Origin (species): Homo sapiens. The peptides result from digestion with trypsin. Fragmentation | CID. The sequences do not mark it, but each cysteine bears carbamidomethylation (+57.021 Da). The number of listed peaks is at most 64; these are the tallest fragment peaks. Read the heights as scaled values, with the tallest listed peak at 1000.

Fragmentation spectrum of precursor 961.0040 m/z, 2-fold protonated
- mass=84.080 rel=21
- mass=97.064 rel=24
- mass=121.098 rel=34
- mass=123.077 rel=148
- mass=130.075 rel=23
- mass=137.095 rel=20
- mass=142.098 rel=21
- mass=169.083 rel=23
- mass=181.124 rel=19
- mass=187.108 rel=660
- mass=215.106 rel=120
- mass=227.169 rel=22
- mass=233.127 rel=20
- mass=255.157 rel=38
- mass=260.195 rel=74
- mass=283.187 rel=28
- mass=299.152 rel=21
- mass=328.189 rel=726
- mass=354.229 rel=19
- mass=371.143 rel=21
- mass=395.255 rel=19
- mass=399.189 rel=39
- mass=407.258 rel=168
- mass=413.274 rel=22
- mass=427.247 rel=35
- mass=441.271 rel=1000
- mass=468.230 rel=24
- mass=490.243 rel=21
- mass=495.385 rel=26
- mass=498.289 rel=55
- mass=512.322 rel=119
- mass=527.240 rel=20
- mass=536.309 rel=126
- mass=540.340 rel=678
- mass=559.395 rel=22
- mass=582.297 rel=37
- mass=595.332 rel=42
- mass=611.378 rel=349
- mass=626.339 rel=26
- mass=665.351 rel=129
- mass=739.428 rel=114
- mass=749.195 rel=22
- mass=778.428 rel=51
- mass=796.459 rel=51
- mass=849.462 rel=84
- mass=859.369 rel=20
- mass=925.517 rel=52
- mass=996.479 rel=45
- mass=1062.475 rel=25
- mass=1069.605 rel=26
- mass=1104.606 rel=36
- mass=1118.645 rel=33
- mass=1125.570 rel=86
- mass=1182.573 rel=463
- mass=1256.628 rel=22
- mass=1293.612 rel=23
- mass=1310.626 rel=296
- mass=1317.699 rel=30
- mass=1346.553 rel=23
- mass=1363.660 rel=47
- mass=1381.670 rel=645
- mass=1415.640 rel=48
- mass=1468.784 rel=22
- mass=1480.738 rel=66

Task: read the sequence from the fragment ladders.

Since the precursor at m/z 961.0040 has charge 2+, its neutral mass is 1919.993 Da.

y ladder as read from the C-terminus, with water plus a proton (19.018) as the base:
y2 260.195: +241.177 = a gap, perhaps K + L/I
y3 407.258: +147.063 = F
y4 536.309: +129.051 = E
y5 665.351: +129.042 = E
y6 778.428: +113.077 = L/I
y7 849.462: +71.034 = A
y ion 1182.573: +333.111 = a gap, perhaps M(+15.99) + W
y ion 1310.626: +128.053 = Q
y ion 1381.670: +71.044 = A
y ion 1480.738: +99.068 = V
The whole peptide (MH+) lies 440.26 above the last y ion, matching an unresolved gap

b series | from N-terminus | start H+ (1.007):
b2 215.106: +214.099 = a gap, perhaps D + V
b3 328.189: +113.083 = L/I
b4 441.271: +113.082 = L/I
b5 540.340: +99.069 = V
b6 611.378: +71.038 = A
b7 739.428: +128.050 = Q
b8 796.459: +57.031 = G
b9 925.517: +129.058 = E

From b 925.517, y 849.462 and the neutral mass: 147.03 = M(+15.99)

From these steps alone: <gap 214.099>LLVAQGEM[Oxidation]ALEEF<gap 241.177>. Mass does not tell L from I, so L stands for either.

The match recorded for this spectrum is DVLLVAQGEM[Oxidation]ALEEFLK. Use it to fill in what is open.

214.099: DV, 214.095 by calculation
241.177: LK, 241.179 by calculation
The peptide's calculated mass is 1919.991 Da.

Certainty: very strong
Marked peaks: {"260.195": "y2", "407.258": "y3", "536.309": "y4", "665.351": "y5", "778.428": "y6", "849.462": "y7", "1125.570": "y9", "1182.573": "y10", "1310.626": "y11", "1381.670": "y12", "1480.738": "y13", "215.106": "b2", "328.189": "b3", "441.271": "b4", "540.340": "b5", "611.378": "b6", "739.428": "b7", "796.459": "b8", "925.517": "b9", "490.243": "y8-NH3²⁺", "1293.612": "y11-NH3", "1363.660": "y12-H2O", "187.108": "a2", "413.274": "a4", "84.080": "immonium K-NH3"}